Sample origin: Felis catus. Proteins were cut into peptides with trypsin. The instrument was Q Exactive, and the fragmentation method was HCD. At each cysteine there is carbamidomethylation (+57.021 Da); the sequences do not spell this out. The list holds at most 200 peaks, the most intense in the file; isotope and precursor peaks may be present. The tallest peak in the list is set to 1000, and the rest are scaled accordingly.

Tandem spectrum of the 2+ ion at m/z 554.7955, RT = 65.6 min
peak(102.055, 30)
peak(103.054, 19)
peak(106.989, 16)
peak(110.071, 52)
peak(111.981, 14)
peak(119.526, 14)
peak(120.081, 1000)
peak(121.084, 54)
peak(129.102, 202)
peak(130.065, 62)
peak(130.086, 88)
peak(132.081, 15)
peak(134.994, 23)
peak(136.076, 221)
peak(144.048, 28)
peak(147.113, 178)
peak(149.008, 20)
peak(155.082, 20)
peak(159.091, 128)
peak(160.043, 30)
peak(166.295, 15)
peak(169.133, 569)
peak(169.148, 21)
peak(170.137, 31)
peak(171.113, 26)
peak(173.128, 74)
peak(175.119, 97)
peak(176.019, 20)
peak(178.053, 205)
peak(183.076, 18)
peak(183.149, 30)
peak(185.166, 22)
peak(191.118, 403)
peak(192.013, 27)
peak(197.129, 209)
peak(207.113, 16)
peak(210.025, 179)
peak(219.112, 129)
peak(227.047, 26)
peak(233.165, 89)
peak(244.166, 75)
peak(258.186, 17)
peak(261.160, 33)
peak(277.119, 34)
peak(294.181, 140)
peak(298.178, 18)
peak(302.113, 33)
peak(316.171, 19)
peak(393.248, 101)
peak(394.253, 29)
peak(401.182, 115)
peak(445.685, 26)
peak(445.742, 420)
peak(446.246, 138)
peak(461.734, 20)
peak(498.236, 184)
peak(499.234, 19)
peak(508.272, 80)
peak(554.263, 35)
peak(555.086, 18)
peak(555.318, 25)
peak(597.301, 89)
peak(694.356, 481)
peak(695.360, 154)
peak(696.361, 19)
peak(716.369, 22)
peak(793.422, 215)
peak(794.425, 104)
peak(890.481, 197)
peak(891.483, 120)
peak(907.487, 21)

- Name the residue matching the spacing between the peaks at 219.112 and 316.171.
  They sit 97.059 apart, and that matches proline (P) (residue mass 97.053).

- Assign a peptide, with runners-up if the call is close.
  FAPVWDVFK (confidence 0.99)

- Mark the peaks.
  m/z 120.081: Imm-F
m/z 121.084: Imm-F+i
m/z 129.102: y1-H2O
m/z 130.086: y1-NH3
m/z 147.113: y1
m/z 159.091: Imm-W
m/z 169.133: int(PV-CO)
m/z 170.137: int(PV-CO)+i
m/z 191.118: a2
m/z 197.129: int(PV)
m/z 219.112: b2
m/z 294.181: y2
m/z 302.113: int(WD)
m/z 316.171: b3
m/z 393.248: y3
m/z 394.253: y3+i
m/z 401.182: int(VWD)
m/z 445.742: y7^2
m/z 446.246: y7^2+i
m/z 498.236: int(PVWD)
m/z 508.272: y4
m/z 597.301: int(PVWDV)
m/z 694.356: y5
m/z 695.360: y5+i
m/z 696.361: y5+2i
m/z 793.422: y6
m/z 794.425: y6+i
m/z 890.481: y7
m/z 891.483: y7+i

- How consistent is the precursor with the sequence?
  The m/z calculates to 554.7949, so the error is +1.0 ppm.

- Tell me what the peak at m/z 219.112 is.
  What appears at m/z 219.112 is b2, namely the first 2 residues (FA), charge 1+.